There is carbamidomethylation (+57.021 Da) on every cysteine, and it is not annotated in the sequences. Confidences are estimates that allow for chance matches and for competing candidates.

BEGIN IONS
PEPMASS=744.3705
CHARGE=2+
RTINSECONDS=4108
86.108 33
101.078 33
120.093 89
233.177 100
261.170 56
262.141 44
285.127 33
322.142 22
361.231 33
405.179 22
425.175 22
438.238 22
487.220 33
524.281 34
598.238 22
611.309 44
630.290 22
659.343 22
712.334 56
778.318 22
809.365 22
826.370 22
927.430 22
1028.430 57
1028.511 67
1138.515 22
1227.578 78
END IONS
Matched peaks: y2 +DK = 262.141; y4 +YV = 524.281; y5 +S = 611.309; y8 +TNT = 927.430; y9 +T = 1028.511; y11 +AQ = 1227.578; y7-17 = 809.365
Candidate: FIAQTTNTSYVDK, 90%
Molecular formula: C66H102N16O23; Calculated mass: 1486.7304 Da; Intensity explained: 29%; Neutral mass: 1486.726 Da

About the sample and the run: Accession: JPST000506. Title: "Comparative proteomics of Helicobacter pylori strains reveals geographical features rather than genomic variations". Conditions of this sample: organism: Helicobacter pylori. Protease used: trypsin.